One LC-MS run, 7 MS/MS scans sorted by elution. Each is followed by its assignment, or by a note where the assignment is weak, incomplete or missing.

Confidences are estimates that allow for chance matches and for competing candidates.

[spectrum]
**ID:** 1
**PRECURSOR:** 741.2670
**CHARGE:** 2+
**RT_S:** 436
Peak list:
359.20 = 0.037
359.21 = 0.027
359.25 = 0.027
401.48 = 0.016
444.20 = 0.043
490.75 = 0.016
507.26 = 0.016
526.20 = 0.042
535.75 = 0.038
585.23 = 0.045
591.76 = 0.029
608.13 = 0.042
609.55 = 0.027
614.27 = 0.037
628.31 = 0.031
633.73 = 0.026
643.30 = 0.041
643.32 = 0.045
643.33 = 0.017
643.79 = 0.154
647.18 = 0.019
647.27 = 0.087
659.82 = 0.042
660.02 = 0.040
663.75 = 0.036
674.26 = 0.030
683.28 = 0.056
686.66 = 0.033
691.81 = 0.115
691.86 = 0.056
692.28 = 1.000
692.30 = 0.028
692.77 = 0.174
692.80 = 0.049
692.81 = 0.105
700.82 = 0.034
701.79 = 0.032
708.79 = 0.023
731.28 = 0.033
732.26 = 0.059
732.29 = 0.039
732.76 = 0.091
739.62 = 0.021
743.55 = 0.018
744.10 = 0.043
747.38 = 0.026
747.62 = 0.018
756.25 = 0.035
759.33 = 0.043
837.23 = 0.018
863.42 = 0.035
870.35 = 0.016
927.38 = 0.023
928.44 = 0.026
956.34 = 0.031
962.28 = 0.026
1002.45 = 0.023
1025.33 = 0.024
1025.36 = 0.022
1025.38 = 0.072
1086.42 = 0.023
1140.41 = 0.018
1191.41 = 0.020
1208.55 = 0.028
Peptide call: S[Phospho]QGC[Carbamidomethyl]SREAS[Phospho]PSR
Posterior probability: 55%
Other contenders: SQGC[Carbamidomethyl]S[Phospho]REAS[Phospho]PSR (prob. 30%)
Source protein: CLIP-associating protein 2 (CLASP2, O75122)
Organism: Homo sapiens
Neutral mass: 1480.519 Da
Peak annotations, assuming the first:
  359.20 y3
  526.20 y4
  585.23 y10-NH3++
  628.31 y6-H3PO4
  692.28 p-H3PO4++
  732.26 p-H2O++
  732.76 p-NH3++
  756.25 b6
  956.34 b8
  1025.36 b9-H3PO4

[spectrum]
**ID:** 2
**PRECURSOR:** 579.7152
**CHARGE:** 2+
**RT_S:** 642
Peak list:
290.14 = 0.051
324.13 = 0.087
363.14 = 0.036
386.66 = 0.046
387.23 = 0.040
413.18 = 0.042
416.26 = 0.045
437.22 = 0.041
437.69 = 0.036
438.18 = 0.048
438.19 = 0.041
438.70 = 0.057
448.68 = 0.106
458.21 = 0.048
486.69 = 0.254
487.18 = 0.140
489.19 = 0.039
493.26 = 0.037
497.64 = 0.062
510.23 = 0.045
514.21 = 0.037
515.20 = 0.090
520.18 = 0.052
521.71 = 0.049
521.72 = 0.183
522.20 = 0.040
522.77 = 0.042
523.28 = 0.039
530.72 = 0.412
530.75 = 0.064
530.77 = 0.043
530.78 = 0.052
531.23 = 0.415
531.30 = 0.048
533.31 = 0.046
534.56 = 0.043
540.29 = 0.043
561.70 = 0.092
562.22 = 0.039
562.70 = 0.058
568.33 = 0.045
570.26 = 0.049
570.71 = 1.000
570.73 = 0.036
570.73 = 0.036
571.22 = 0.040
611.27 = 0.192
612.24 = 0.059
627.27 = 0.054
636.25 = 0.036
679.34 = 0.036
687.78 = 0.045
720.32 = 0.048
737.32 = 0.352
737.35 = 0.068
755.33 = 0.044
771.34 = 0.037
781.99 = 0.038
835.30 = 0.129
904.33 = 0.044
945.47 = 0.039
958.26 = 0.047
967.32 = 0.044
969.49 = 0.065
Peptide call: EGHGS[Phospho]SSFDR
Posterior probability: 95%
Source protein: Pre-mRNA-splicing factor 38B (PRPF38B, Q5VTL8)
Organism: Homo sapiens
Neutral mass: 1157.416 Da
Peak annotations:
  290.14 y2
  324.13 b3
  363.14 b4-H2O
  437.22 y3
  437.69 y8-H3PO4++
  486.69 y8++
  515.20 y9++
  530.72 p-H3PO4++
  570.71 p-H2O++
  611.27 y5
  737.32 y7-H3PO4
  835.30 y7

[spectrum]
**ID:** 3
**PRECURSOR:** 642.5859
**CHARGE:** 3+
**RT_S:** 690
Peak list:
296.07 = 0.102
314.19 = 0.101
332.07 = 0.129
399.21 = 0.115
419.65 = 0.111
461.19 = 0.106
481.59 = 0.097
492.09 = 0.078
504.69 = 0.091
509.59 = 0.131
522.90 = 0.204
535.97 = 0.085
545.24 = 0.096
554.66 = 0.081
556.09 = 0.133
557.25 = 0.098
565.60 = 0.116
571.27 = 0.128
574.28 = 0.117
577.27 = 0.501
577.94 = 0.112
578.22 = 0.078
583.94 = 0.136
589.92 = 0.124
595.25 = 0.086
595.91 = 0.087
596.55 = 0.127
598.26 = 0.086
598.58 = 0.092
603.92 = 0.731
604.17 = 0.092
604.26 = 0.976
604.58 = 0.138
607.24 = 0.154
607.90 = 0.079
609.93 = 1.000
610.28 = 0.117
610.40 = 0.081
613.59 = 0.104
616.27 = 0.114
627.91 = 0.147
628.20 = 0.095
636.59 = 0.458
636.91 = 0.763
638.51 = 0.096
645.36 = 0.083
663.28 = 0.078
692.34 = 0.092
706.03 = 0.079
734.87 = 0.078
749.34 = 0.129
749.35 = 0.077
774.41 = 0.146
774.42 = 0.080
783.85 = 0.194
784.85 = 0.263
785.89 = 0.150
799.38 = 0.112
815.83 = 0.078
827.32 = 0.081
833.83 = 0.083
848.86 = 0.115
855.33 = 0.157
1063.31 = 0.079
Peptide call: C[Carbamidomethyl]TS[Phospho]PRSS[Phospho]DTEENVKR
Posterior probability: 50%
Other contenders: C[Carbamidomethyl]TS[Phospho]PRS[Phospho]SDTEENVKR (prob. 30%); C[Carbamidomethyl]TS[Phospho]PRSSDT[Phospho]EENVKR (prob. 10%)
Source protein: Myc proto-oncogene protein (MYC, P01106)
Organism: Homo sapiens
Neutral mass: 1924.736 Da
Peak annotations, assuming the first:
  314.19 y5-H2O++
  419.65 b7-H3PO4++
  609.93 p-H3PO4+++
  636.59 p-H2O+++
  636.91 p-NH3+++
  645.36 y5
  749.34 y12++
  774.41 y6
  783.85 y13-H3PO4++
  827.32 b14-H3PO4++

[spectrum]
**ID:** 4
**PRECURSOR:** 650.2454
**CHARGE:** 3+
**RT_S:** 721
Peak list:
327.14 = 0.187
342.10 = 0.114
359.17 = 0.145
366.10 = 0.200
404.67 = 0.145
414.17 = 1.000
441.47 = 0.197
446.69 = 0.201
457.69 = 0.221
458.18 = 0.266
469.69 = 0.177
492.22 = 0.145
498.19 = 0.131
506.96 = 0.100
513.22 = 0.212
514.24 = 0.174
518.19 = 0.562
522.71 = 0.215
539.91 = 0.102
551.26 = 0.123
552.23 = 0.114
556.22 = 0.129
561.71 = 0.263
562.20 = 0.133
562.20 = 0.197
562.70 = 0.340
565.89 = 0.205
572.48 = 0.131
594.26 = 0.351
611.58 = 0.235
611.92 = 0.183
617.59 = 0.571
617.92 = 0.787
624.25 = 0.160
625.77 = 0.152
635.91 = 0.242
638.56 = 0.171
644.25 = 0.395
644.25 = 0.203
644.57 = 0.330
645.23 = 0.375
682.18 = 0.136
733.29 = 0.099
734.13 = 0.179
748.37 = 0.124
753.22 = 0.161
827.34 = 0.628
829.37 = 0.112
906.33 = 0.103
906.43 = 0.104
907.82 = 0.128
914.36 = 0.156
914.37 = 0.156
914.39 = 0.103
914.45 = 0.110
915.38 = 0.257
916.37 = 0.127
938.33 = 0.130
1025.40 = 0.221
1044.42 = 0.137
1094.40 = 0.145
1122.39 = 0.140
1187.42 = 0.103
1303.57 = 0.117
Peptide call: HKSES[Phospho]PC[Carbamidomethyl]ESPY[Phospho]PNEK
Posterior probability: 65%
Other contenders: HKS[Phospho]ESPC[Carbamidomethyl]ESPY[Phospho]PNEK (prob. 25%)
Source protein: THO complex subunit 2 (THOC2, Q8NI27)
Organism: Homo sapiens
Neutral mass: 1947.714 Da
Peak annotations, assuming the first:
  404.67 b7-H3PO4++
  414.17 y6++
  457.69 y7++
  518.19 b8++
  551.26 b5-H3PO4
  617.59 p-H3PO4+++
  617.92 p-H3PO4+++ iso1
  644.25 p-H2O+++
  644.57 p-NH3+++
  827.34 y6
  906.33 b7
  914.37 y7
  1025.40 y8-H2O
  1094.40 a9
  1122.39 b9

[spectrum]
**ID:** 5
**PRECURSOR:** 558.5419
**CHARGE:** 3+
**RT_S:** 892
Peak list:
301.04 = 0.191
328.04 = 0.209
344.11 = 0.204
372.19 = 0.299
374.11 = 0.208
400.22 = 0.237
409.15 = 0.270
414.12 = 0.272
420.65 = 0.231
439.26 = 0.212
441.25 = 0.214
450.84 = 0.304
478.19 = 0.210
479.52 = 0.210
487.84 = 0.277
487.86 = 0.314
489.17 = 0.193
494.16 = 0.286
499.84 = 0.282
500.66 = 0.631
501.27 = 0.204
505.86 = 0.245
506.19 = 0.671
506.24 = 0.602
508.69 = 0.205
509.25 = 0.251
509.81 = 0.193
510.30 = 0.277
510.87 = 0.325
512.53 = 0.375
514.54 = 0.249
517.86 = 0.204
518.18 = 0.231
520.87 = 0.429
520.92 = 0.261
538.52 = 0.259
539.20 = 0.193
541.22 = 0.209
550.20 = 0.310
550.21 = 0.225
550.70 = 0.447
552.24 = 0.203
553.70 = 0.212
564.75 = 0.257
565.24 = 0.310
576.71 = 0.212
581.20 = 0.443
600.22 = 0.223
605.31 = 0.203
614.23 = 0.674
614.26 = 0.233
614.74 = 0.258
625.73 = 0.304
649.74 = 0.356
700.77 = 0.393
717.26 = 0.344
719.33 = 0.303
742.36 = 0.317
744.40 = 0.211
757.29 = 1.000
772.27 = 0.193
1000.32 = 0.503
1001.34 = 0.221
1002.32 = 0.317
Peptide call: NC[Carbamidomethyl]TAGAVY[Phospho]TY[Phospho]HEK
Posterior probability: 90%
Source protein: Nitric oxide synthase-interacting protein (NOSIP, Q9Y314)
Organism: Homo sapiens
Neutral mass: 1672.604 Da
Peak annotations:
  500.66 y6++
  550.20 y7++
  576.71 y8-H2O++
  614.23 y9++
  649.74 y10++
  757.29 y5
  1000.32 y6
  1001.34 b9-NH3

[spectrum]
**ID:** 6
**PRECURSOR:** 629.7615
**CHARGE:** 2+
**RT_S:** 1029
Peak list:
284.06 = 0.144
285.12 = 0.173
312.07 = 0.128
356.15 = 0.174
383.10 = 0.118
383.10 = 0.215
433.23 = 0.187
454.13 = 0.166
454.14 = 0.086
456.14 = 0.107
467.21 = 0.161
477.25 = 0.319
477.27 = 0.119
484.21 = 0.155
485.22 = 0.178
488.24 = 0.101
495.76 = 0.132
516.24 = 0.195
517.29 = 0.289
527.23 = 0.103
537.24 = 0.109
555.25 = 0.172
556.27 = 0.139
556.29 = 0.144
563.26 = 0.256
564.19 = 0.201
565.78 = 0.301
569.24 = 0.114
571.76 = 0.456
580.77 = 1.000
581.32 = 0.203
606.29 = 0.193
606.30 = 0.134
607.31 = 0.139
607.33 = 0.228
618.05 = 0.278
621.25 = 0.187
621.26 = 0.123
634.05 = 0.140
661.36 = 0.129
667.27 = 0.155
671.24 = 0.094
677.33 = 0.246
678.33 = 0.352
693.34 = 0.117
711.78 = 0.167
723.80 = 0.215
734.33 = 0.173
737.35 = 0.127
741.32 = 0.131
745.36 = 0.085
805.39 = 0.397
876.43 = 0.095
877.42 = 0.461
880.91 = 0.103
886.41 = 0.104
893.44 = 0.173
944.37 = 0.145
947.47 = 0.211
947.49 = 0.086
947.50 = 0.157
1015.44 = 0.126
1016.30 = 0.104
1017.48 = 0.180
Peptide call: S[Phospho]GSAAQAEGLC[Carbamidomethyl]K
Posterior probability: 75%
Other contenders: SGS[Phospho]AAQAEGLC[Carbamidomethyl]K (prob. 25%)
Source protein: Dol-P-Man:Man(5)GlcNAc(2)-PP-Dol alpha-1,3-mannosyltransferase (ALG3, Q92685)
Organism: Homo sapiens
Neutral mass: 1257.508 Da
Peak annotations, assuming the first:
  284.06 a3
  285.12 b4-H3PO4
  356.15 b5-H3PO4
  383.10 b4
  454.14 b5
  477.25 y4
  484.21 b6-H3PO4
  555.25 b7-H3PO4
  564.19 b6-H2O
  580.77 p-H3PO4++
  606.29 y5
  621.25 p-NH3++
  677.33 y6
  741.32 b9-H3PO4
  805.39 y7
  876.43 y8
  947.47 y9
  1017.48 y10-NH3

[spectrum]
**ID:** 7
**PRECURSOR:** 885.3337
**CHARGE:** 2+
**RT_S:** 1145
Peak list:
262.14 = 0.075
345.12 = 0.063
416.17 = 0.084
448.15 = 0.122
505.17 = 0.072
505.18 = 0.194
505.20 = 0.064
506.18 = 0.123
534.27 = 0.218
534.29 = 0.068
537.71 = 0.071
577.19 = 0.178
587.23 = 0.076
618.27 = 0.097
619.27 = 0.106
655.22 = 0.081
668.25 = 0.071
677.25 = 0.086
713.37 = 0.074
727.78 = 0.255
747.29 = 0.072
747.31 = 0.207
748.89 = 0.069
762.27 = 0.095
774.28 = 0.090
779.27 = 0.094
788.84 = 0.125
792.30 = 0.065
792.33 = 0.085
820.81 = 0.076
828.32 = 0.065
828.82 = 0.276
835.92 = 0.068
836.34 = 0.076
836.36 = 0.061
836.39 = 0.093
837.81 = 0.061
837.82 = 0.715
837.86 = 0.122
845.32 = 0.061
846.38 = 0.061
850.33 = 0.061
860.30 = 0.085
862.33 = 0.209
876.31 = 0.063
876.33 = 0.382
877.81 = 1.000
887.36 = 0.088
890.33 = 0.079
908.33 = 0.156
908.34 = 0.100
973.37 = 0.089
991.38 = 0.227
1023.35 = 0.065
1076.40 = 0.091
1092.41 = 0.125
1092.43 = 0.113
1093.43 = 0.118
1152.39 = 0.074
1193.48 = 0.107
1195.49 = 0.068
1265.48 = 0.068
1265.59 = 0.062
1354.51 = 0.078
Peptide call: GEETC[Carbamidomethyl]TTEDEIY[Phospho]SR
Posterior probability: 99%
Source protein: Zinc finger protein 615 (ZNF615, Q8N8J6)
Organism: Homo sapiens
Neutral mass: 1768.653 Da
Peak annotations:
  505.18 y3
  537.71 y8-H2O++
  577.19 b5
  618.27 y4
  668.25 y10-H2O++
  677.25 y10++
  727.78 y11++
  747.31 y5
  779.27 b7
  792.30 y12++
  836.34 p-H3PO4++
  845.32 y6-NH3
  862.33 y6
  876.33 p-H2O++
  890.33 b8-H2O
  908.33 b8
  973.37 y7-H2O
  991.38 y7
  1023.35 b9
  1092.43 y8
  1093.43 y8 iso1
  1152.39 b10
  1193.48 y9
  1265.48 b11

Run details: organism=Homo sapiens. Sample details: strain: HEK293T; material: cell lysate; extract: TiO2 phosphopeptide enrichment. Digestion of the proteins employed trypsin.